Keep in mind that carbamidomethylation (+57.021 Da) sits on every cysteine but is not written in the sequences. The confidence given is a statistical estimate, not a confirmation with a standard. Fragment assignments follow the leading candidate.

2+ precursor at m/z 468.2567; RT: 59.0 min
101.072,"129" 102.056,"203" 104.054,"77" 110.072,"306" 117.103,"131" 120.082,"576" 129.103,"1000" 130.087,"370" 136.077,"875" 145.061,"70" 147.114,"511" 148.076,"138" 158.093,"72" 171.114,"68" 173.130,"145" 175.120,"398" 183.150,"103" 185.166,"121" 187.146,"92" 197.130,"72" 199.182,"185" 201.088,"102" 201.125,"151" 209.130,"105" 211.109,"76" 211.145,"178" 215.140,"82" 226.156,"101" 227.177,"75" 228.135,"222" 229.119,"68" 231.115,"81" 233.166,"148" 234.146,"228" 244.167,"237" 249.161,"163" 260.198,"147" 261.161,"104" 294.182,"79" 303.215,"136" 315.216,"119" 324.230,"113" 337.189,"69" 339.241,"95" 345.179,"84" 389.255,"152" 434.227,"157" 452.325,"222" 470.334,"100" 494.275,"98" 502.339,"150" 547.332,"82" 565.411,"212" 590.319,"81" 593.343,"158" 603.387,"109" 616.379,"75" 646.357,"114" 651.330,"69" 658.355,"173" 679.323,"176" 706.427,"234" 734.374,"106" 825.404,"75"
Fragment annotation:
| m/z | ion |
|---|---|
| 175.120 | y1 +R |
| 389.255 | y3 +TL |
| 502.339 | y4 +L |
| 616.379 | y5 +N |
| 158.093 | y1-NH3 |
| 104.054 | imm M |
Top hit: TSMNLTLR
Posterior probability: 75%
Alternative assignments: something else (25%)
Measured neutral mass: 934.499 Da

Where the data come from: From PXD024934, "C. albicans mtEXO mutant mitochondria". Source organism: Candida albicans. For digestion, trypsin was used. Acquired on LTQ Orbitrap Elite with HCD.